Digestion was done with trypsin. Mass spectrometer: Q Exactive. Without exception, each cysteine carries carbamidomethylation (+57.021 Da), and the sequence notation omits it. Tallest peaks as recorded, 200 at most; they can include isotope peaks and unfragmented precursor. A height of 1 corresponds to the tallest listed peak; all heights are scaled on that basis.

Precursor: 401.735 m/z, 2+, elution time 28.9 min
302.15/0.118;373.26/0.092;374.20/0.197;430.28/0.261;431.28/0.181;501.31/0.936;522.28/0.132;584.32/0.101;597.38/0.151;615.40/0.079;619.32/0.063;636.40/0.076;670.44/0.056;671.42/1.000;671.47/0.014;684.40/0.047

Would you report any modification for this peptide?
No modifications to list.

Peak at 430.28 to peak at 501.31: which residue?
The separation is 71.03, consistent with alanine (A) at residue mass 71.04.

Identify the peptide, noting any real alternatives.
#1 MGIAGVVR (99%)

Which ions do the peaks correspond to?
- b3, 302.15
- y3, 373.26
- y4, 430.28
- y5, 501.31
- y7, 671.42